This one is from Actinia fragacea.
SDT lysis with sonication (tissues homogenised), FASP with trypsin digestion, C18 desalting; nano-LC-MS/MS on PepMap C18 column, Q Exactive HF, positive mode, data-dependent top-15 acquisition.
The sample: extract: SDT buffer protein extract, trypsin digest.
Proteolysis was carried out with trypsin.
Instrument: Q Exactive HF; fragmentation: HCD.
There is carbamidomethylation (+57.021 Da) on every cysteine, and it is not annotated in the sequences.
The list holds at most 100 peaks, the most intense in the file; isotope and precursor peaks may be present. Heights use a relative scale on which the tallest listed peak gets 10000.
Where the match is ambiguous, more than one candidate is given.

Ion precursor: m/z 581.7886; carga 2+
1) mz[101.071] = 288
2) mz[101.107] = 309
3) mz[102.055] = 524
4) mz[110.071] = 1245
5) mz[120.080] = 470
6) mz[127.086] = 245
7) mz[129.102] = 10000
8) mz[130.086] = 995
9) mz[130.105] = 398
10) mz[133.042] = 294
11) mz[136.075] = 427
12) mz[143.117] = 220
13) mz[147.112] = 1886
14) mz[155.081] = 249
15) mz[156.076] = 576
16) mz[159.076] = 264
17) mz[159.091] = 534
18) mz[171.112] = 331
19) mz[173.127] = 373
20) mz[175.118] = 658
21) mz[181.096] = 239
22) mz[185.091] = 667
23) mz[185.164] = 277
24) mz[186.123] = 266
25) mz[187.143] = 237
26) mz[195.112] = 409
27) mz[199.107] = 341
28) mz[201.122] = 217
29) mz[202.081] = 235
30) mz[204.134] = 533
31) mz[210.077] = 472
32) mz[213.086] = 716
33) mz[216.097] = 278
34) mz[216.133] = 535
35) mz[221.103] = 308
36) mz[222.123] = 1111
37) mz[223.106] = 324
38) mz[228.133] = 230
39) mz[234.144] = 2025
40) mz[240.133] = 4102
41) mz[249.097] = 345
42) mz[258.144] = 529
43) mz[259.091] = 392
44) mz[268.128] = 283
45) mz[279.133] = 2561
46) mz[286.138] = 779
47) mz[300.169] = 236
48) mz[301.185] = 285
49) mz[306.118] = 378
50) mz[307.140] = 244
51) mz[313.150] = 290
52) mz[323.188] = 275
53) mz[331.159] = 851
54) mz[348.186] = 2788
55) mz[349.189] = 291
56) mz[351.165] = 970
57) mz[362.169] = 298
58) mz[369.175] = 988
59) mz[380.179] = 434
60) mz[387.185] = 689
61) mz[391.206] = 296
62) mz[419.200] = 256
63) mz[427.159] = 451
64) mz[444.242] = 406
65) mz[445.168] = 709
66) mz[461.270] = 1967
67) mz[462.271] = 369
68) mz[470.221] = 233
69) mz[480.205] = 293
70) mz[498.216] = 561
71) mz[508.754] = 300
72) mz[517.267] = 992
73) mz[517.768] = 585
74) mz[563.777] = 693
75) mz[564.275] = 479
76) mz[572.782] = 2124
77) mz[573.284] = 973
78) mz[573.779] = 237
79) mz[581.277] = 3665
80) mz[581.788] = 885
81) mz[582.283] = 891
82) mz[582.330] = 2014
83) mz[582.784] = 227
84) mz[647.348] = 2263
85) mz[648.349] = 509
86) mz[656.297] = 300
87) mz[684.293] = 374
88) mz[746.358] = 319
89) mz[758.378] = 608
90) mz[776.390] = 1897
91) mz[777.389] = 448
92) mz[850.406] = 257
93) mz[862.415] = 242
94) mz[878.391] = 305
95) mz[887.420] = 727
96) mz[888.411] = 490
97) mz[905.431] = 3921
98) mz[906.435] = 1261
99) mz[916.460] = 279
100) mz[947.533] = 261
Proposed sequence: none found
Measured neutral mass: 1161.563 Da